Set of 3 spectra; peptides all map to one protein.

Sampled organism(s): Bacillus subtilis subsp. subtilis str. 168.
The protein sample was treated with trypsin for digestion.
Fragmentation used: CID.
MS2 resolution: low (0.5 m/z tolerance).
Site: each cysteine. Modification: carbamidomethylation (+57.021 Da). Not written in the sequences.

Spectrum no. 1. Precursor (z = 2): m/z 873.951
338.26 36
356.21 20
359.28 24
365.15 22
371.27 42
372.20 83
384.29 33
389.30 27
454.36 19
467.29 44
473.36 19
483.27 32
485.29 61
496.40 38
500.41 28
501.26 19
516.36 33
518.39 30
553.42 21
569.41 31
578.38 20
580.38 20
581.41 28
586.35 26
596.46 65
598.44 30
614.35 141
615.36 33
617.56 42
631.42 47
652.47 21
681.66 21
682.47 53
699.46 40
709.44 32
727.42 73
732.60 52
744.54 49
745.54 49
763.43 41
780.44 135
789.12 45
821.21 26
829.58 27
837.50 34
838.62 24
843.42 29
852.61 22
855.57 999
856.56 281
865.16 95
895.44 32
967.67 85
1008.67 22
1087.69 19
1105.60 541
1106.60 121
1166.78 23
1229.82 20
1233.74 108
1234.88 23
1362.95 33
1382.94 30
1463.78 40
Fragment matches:
y3+: 365.15
y5+: 581.41
y6+: 652.47
y7+: 780.44
y8+: 895.44
y9+: 1008.67
y10+: 1105.60
y10++: 553.42
y11+: 1233.74
y11++: 617.56
y13+: 1463.78
y13++: 732.60
y14++: 789.12
b8+: 852.61
b9+: 967.67
b11+: 1166.78
y7-NH3+: 763.43
b5-H2O+: 496.40
a6+: 614.35
precursor-H2O++: 865.16
y10+ M+1: 1106.60
y11+ M+1: 1234.88
Plausible peptides:
  GLLTEKPLDQASESMK, 0.99

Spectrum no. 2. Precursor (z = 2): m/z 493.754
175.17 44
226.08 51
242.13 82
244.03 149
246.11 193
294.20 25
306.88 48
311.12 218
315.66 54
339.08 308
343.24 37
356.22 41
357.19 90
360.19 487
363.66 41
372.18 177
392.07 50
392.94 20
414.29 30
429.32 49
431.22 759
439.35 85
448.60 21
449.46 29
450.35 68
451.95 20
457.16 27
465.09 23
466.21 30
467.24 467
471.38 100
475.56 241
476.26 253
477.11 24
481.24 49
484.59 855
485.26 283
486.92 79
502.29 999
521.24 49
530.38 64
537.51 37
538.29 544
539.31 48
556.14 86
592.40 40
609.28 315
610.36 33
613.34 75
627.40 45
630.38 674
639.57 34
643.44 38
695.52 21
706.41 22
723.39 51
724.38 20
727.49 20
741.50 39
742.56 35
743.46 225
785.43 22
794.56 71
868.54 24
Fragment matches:
y1+: 175.17
y2+: 246.11
y3+: 360.19
y4+: 431.22
y5+: 502.29
y6+: 630.38
y6++: 315.66
y7+: 743.46
y7++: 372.18
b2+: 244.03
b3+: 357.19
b5+: 556.14
b6+: 627.40
b7+: 741.50
y3-NH3+: 343.24
y4-NH3+: 414.29
y6-NH3+: 613.34
b2-H2O+: 226.08
b3-H2O+: 339.08
b4-H2O+: 467.24
b5-H2O+: 538.29
b6-H2O+: 609.28
b7-H2O+: 723.39
precursor-H2O++: 484.59
Plausible peptides:
  ENIQAANAR, 0.99

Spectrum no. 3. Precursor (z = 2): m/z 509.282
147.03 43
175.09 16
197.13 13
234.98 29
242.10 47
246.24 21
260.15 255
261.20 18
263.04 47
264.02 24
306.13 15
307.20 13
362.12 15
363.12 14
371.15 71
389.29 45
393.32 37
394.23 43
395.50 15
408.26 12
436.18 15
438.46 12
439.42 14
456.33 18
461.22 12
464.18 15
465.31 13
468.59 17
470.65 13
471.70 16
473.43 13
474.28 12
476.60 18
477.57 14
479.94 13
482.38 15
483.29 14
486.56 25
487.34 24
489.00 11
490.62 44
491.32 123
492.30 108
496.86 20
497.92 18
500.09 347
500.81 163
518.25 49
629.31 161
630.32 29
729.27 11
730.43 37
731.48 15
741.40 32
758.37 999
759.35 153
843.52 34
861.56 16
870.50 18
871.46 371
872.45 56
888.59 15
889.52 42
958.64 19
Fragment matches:
y1+: 147.03
y2+: 260.15
y3+: 389.29
y4+: 518.25
b5+: 629.31
b6+: 758.37
b7+: 871.46
b6-NH3+: 741.40
precursor-H2O++: 500.09
b6+ M+1: 759.35
b7+ M+1: 872.45
Plausible peptides:
  RLTEEEIK, 0.99

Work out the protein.
Uncharacterized oxidoreductase YqkF (yqkF, P54569).

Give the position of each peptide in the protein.
GLLTEKPLDQASESMK (202-217), ENIQAANAR (274-282), RLTEEEIK (283-290).

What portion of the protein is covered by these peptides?
That is 33 of 306 residues, so 11%.